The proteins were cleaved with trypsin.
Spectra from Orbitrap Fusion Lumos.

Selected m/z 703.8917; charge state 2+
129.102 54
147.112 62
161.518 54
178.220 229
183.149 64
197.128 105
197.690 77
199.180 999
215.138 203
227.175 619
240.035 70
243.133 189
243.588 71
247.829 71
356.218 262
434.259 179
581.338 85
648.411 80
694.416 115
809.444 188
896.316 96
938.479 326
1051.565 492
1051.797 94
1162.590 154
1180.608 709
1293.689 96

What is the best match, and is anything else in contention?
ILEIEDLFSSLK
Certainty: very strong, 99%

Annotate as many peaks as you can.
199.180  a2
1180.608  y10
227.175  b2
1051.565  y9
938.479  y8
356.218  b3
215.138  LE-CO internal
243.133  LE internal
809.444  y7
434.259  y4
1162.590  y10-H2O
694.416  y6
1293.689  y11
147.112  y1
129.102  y1-H2O

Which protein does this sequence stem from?
Protein PALS1 (PALS1, Q8N3R9), residues 121 to 132.